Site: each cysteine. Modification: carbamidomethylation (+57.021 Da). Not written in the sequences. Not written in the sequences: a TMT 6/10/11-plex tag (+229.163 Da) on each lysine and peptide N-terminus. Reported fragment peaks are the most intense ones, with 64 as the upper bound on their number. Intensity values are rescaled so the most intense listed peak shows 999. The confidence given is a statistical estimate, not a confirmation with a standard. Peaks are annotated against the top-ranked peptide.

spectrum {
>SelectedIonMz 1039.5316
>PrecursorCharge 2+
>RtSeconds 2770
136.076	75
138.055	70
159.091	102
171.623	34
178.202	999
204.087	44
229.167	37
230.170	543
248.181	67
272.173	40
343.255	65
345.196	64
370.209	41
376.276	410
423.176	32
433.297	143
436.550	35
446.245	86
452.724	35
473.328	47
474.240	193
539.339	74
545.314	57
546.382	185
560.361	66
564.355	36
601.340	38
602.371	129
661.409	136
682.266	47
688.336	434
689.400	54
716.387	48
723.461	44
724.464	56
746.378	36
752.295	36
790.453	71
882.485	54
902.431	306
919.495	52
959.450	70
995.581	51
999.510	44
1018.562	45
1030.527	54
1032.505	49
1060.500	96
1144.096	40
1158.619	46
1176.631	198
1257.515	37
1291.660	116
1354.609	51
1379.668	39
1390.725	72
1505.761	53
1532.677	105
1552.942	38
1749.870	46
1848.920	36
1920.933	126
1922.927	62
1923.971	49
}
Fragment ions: 376.276 = y1, 433.297 = y2, 546.382 = y3, 661.409 = y4, 790.453 = y5, 919.495 = y6, 1018.562 = y7, 1176.631 = y9, 1291.660 = y10, 1390.725 = y11, 1505.761 = y12, 345.196 = b1, 474.240 = b2, 688.336 = b4, 902.431 = b6, 959.450 = b7, 1060.500 = b8, 1532.677 = b12, 1158.619 = y9-H2O, 446.245 = a2, 545.314 = a3, 1032.505 = a8, 1030.527 = prec-H2O++, 230.170 = intact tag
First choice: DEVDVDGTVEEDLGK - 0.99
Mods: only the fixed ones
Calculated mass: 2077.0469 Da
Error: +0.9 ppm
Intensity explained: 54%
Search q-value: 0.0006
Protein match: Endoplasmin (Hsp90b1, P08113)
Neutral mass: 2077.049 Da

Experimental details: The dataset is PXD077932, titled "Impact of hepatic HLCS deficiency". Source organism: Mus musculus. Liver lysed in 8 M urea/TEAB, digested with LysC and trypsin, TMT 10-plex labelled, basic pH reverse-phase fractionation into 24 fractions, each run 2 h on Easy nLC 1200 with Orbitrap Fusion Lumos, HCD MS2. Recorded for this sample: run type: fraction series; material: liver; genotype: Hlcs floxed; time: 24 h fasted; tmt mix: eGFP-injected control and iCre-injected Hlcs liver knockout; fraction: 1. The digesting enzyme was trypsin. The peptide ions were fragmented by HCD; the mass spectrometer was Orbitrap Fusion Lumos.